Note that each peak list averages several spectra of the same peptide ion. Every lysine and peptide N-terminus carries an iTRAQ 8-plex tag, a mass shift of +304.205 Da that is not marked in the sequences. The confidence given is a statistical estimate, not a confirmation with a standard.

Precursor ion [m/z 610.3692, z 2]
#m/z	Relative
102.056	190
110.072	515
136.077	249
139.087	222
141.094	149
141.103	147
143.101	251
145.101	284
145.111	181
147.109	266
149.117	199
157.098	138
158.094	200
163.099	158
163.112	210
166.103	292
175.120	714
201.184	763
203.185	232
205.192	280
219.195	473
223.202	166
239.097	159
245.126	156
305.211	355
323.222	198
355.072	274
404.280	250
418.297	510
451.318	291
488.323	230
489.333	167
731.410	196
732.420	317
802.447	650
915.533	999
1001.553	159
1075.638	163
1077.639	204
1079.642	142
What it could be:
1) IANELLSR | 0.99
Modified residues: only the fixed ones | Elemental formula: C46[13C]7H94N15[15N]O16 | Calculated mass: 1218.7239 Da | Share of listed intensity explained: 31% | Bonds covered: 4 of 7 | From protein: Cyclopropane-fatty-acyl-phospholipid synthase (cfa, P0A9H7) | Protein positions: 19-26
Assigned peaks: 175.120 = y1 | 802.447 = y7 | 418.297 = b1 | 305.211 = intact tag | 732.420 = b4 | 488.323 = y4 | 158.094 = y1-NH3 | 731.410 = y6 | 102.056 = imm E | 489.333 = b2 | 245.126 = y2-NH3

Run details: The sample under study is from Escherichia coli. Tandem mass spectra were obtained by HCD.